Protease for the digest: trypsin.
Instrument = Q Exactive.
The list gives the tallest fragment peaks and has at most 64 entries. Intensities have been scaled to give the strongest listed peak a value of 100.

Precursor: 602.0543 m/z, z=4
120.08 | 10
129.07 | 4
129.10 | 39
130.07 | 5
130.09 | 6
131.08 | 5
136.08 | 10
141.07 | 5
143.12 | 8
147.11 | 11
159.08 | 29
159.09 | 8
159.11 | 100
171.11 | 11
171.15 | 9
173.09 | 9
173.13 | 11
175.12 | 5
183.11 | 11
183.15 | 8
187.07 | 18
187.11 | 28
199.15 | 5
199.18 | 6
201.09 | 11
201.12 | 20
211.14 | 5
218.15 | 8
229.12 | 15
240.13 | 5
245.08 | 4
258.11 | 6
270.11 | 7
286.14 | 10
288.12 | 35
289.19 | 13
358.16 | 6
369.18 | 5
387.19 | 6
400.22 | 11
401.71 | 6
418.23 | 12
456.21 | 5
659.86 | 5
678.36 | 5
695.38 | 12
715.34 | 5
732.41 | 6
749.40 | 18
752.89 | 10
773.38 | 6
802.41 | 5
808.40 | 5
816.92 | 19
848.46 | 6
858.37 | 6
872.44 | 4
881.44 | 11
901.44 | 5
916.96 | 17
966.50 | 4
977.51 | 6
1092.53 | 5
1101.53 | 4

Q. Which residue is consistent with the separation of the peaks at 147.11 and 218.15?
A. The spacing comes out at 71.04. That corresponds to alanine (A), residue mass 71.04.

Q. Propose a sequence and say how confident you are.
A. SVTGEVAEGADATSRLEWKEAAK (high)

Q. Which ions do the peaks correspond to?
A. a2 (159.11), y1-H2O (129.10), int TGE (288.12), int TG (159.08), b2 (187.11), y2-NH3 (201.12), y15^2 (816.92), int GE (187.07), y17^2 (916.96), int EV (229.12), y3 (289.19), y12^2 (695.38), y4 (418.23), y16^2 (881.44), y1 (147.11), int AE (201.09), y4-H2O (400.22), int VA (171.11), y13^2 (752.89), int GEV (286.14), int AT (173.09), y2 (218.15), int VA-CO (143.12), imm W (159.09), int TGE-H2O (270.11), y1-NH3 (130.09), int AEG (258.11), int VTGE (387.19), y6 (732.41), int TG-CO (131.08), y15-NH3^2 (808.40), y11^2 (659.86), b5-H2O (456.21), int TG-H2O (141.07), y18^2 (966.50), y21-NH3^2 (1101.53), y16-H2O^2 (872.44), int GA (129.07)